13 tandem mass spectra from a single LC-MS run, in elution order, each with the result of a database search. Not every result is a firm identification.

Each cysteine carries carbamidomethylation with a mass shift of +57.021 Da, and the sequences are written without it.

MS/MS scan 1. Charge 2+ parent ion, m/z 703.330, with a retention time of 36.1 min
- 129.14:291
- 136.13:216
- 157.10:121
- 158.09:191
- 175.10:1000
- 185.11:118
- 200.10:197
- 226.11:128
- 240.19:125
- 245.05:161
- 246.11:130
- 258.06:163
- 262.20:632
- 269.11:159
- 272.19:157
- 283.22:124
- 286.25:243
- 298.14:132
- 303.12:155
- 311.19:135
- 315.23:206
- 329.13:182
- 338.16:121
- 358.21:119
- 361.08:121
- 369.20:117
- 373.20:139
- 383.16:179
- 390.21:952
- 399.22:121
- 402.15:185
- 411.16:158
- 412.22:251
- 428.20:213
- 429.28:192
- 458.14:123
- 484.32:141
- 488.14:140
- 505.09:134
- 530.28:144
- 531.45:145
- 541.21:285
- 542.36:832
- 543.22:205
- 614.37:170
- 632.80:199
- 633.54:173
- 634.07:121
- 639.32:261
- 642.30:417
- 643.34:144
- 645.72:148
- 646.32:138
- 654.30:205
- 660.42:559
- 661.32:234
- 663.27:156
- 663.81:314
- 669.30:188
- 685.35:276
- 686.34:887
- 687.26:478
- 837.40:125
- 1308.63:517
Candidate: unknown
Observed mass: 1404.645 Da

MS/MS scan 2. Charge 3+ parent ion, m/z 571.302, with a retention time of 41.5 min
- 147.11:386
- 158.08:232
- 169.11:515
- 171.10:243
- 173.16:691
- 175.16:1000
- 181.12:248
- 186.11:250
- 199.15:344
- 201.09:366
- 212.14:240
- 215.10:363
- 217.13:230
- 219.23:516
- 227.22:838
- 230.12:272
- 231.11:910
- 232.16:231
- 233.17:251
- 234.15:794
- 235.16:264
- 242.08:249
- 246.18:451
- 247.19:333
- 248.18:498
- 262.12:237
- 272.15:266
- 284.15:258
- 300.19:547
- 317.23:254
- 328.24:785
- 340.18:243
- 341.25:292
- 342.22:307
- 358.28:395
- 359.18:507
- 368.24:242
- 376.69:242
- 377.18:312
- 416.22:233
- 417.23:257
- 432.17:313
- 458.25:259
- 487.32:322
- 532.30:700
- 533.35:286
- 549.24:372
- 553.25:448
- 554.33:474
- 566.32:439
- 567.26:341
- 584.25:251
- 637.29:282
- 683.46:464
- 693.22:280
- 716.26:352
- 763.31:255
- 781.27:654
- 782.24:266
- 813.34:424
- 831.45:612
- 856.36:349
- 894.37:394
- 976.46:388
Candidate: no confident match
Observed mass: 1710.884 Da

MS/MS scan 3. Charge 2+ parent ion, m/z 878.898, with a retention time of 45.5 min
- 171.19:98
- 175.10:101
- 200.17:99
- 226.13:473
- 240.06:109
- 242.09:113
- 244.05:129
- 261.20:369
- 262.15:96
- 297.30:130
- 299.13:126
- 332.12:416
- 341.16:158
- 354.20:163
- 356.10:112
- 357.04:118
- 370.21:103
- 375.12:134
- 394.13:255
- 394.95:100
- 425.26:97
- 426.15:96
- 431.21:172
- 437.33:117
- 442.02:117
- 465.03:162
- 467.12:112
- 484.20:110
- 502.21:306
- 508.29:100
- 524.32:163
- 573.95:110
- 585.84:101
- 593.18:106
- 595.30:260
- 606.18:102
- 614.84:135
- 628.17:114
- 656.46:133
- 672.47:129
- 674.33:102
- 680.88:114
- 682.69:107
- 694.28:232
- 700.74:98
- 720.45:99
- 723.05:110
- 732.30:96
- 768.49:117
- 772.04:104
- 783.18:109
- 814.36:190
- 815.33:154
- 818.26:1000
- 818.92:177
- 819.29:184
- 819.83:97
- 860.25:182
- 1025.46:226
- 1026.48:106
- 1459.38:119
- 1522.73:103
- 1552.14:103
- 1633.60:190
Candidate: not identified
Observed mass: 1755.781 Da

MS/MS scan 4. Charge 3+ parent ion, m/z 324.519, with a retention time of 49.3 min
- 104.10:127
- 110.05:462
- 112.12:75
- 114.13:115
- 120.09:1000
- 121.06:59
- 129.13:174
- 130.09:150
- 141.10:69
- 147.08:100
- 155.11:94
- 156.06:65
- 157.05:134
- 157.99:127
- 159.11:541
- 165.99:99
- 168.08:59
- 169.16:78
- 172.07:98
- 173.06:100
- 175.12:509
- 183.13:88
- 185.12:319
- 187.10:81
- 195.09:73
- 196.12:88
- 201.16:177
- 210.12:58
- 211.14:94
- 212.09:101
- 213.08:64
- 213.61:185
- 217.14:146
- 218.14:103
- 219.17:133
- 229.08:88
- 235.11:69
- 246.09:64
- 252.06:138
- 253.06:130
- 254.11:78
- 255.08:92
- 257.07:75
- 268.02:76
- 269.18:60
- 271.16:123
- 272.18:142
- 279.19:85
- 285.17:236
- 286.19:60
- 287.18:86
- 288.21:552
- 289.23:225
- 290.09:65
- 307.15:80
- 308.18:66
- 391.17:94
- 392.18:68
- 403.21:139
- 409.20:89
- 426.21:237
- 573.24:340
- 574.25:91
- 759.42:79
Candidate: VLSVFHNR
Chance of being right: 80%
Observed mass: 970.535 Da
Interpreted peaks: imm(H) (110.05), imm(F) (120.09), y_1-H2O+ (157.05), y_1+ (175.12), a_2+ (185.12), b_2-H2O+ (195.09), y_2-H2O+ (271.16), a_3+ or y_2-NH3+ (272.18), y_4++ (287.18), y_3-NH3+ (409.20), y_3+ (426.21), y_4+ (573.24), y_4+ M+1 (574.25), y_6+ (759.42)

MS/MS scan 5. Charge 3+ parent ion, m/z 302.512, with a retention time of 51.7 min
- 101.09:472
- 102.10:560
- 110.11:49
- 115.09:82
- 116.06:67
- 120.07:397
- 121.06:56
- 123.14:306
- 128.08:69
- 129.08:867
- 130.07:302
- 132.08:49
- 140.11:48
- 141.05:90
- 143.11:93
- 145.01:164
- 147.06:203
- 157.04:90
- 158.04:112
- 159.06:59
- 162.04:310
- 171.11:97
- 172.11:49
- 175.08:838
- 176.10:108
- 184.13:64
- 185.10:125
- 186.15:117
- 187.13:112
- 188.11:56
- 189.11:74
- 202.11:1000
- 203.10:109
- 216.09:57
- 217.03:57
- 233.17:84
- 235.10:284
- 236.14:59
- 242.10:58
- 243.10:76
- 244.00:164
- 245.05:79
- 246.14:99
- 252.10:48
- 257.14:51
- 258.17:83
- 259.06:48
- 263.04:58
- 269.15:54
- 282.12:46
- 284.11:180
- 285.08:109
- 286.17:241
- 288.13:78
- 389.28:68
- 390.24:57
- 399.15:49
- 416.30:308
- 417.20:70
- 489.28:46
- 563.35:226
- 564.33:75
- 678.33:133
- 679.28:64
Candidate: VGADFLKR
Chance of being right: 85%
Modifications: none
Observed mass: 904.514 Da
Interpreted peaks: imm(F) (120.07), a_2+ (129.08), b_2+ (157.04), y_1-NH3+ (158.04), y_1+ (175.08), y_4++ (282.12), y_2-NH3+ (286.17), y_3+ (416.30), y_3+ M+1 (417.20), y_4+ (563.35), y_4+ M+1 (564.33), y_5+ (678.33), y_5+ M+1 (679.28)

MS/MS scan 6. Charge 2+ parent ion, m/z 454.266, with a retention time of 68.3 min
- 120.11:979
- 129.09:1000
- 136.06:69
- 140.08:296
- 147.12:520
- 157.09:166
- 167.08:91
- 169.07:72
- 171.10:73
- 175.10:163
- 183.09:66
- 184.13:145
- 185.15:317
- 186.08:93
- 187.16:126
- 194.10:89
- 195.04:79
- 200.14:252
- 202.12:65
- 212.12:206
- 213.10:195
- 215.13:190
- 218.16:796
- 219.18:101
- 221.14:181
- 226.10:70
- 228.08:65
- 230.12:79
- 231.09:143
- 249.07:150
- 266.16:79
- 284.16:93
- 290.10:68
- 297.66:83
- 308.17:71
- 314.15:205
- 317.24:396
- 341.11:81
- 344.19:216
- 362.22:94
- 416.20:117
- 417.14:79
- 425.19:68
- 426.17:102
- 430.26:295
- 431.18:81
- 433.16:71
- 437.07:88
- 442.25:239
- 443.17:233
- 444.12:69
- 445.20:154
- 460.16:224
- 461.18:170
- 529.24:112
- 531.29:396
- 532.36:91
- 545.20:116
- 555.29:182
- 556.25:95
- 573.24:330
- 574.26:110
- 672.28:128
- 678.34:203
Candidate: QTYALLAK
Chance of being right: 40%
Observed mass: 906.517 Da
Interpreted peaks: y_1-H2O+ (129.09), imm(Y) (136.06), y_1+ (147.12), y_2-H2O+ (200.14), a_2+ (202.12), b_2-H2O+ (212.12), y_2+ (218.16), b_2+ (230.12), p-H2O++ (445.20), b_6-H2O+ (672.28), y_6+ (678.34)

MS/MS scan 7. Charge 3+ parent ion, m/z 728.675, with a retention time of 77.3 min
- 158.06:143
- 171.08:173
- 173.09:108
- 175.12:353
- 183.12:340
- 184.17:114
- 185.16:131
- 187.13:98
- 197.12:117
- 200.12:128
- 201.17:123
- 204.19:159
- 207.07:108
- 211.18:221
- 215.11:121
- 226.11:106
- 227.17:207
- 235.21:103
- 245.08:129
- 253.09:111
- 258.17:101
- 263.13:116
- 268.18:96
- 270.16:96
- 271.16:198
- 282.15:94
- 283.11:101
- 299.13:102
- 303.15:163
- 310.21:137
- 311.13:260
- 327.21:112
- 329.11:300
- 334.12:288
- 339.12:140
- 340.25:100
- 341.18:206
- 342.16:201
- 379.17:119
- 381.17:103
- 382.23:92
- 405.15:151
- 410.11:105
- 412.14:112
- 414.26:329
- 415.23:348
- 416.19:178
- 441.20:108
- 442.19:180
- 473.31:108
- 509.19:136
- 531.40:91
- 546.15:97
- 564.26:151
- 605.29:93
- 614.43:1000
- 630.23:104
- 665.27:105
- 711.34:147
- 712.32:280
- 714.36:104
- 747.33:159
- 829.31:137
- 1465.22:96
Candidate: none found
Observed mass: 2183.003 Da

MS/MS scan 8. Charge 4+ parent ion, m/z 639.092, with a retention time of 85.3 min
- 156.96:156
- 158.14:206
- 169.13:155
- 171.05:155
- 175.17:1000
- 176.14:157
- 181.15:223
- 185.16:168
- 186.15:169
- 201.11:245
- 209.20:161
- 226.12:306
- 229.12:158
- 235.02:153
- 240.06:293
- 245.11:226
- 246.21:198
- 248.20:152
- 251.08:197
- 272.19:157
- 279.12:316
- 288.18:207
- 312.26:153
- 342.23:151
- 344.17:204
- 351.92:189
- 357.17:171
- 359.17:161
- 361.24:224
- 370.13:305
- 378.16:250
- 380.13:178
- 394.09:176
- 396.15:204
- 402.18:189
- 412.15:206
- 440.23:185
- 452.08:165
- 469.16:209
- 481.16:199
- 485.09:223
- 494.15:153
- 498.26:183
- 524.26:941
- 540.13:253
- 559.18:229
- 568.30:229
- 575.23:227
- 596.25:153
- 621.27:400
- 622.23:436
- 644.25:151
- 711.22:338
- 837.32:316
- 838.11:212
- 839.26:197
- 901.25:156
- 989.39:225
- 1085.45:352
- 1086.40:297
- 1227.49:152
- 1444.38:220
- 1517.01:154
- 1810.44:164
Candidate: unidentified
Observed mass: 2552.339 Da

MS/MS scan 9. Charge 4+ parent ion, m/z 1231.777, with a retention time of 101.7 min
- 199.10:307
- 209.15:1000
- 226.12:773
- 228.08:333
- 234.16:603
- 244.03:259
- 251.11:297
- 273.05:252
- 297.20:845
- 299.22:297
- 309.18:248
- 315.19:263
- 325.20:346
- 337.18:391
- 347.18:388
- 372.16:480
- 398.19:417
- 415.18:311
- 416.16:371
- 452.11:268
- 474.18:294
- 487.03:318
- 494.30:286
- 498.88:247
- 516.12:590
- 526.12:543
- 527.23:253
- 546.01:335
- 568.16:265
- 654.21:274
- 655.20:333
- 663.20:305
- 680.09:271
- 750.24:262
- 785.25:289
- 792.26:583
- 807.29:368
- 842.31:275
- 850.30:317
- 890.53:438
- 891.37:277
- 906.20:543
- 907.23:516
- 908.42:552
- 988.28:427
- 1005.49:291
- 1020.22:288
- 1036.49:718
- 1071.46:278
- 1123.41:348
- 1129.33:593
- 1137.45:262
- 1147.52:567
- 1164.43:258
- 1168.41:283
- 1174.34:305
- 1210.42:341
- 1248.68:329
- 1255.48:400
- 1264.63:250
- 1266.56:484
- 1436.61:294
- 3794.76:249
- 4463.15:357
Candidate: no peptide assigned
Observed mass: 4923.079 Da

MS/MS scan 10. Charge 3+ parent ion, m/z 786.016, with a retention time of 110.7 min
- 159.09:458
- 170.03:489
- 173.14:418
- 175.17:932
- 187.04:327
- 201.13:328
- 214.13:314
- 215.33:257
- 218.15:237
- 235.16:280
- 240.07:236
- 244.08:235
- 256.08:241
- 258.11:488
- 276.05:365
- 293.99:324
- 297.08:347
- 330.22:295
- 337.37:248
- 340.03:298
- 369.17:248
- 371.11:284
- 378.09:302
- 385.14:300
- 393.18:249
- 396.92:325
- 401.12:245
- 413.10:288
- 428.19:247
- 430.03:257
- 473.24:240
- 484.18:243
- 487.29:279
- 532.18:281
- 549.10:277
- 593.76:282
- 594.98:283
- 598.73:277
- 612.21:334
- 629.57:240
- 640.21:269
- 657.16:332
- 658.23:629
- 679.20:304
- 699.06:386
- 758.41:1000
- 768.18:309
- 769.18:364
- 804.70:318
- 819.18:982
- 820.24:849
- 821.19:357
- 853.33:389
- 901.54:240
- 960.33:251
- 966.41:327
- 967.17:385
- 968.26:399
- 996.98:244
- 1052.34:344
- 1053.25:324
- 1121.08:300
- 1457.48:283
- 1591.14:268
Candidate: unassigned
Observed mass: 2355.026 Da

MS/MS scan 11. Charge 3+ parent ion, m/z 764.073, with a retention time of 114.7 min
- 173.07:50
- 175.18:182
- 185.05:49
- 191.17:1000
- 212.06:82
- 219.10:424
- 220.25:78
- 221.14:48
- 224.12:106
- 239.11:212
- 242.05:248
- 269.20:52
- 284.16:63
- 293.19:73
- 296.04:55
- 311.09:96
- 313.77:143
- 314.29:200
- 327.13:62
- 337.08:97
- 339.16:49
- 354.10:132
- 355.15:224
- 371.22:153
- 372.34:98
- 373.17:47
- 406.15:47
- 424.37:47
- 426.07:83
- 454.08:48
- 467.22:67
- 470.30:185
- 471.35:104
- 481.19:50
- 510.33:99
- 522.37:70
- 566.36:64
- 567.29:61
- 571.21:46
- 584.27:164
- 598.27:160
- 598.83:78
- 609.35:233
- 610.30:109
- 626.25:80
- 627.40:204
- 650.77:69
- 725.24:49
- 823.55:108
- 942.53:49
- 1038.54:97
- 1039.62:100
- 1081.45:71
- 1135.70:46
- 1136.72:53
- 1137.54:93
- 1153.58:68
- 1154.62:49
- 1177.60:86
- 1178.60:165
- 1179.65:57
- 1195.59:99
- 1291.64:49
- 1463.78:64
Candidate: unidentified
Observed mass: 2289.197 Da

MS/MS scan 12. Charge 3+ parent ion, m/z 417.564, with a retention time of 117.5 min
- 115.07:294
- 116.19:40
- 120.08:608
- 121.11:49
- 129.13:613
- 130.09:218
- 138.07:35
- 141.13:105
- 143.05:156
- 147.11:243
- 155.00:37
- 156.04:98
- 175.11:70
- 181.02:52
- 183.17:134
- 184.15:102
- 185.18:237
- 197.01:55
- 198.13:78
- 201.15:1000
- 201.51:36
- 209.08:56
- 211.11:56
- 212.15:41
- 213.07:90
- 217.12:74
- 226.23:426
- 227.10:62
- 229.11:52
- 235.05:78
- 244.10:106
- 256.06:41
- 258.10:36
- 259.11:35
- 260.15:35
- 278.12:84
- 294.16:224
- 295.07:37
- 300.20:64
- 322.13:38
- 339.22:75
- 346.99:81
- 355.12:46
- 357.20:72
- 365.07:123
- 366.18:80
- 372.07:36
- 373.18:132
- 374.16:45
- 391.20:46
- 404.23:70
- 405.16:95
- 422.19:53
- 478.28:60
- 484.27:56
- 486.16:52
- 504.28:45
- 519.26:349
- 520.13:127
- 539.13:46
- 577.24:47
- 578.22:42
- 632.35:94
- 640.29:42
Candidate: DLFDKLPQFK
Chance of being right: 85%
Modifications: none
Observed mass: 1249.670 Da
Interpreted peaks: imm(F) (120.08), y_1-H2O+ (129.13), y_1+ (147.11), a_2+ (201.15), b_2+ (229.11), y_2+ (294.16), y_3-NH3+ (405.16), y_3+ (422.19), y_4+ (519.26), y_4+ M+1 (520.13), y_5+ (632.35)

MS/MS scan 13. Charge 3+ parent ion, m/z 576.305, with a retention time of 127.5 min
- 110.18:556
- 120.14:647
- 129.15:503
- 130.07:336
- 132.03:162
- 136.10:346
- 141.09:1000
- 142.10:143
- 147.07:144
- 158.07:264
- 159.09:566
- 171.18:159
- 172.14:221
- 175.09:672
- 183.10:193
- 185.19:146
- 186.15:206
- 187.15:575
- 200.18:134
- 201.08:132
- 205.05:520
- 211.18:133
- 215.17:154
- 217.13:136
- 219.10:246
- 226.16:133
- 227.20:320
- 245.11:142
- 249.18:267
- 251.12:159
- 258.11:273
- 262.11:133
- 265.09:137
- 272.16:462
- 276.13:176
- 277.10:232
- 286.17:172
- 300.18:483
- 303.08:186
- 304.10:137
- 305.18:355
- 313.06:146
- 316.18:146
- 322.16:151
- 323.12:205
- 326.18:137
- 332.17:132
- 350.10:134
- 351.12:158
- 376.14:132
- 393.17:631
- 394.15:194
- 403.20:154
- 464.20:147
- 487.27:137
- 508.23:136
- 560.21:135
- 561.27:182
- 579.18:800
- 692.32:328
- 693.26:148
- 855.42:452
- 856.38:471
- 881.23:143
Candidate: unknown
Observed mass: 1725.893 Da

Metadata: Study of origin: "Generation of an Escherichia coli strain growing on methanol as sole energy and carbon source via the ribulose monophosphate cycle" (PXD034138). Species sampled: Escherichia coli. The study compares the proteome of an ancestral methanol-dependent Escherichia coli strain (BW25113 ΔfrmA ΔtpiA expressing mdh, hps and phi) grown on methanol plus pyruvate with that of an evolved synthetic methylotroph grown on methanol alone. Five biological replicate cultures per strain were harvested at mid-exponential phase and analysed by label-free proteomics. Experimental condition: material: cells. The digesting enzyme was trypsin. Acquisition was done on Orbitrap Fusion Lumos. The fragment scans are low resolution (about ±0.5 m/z).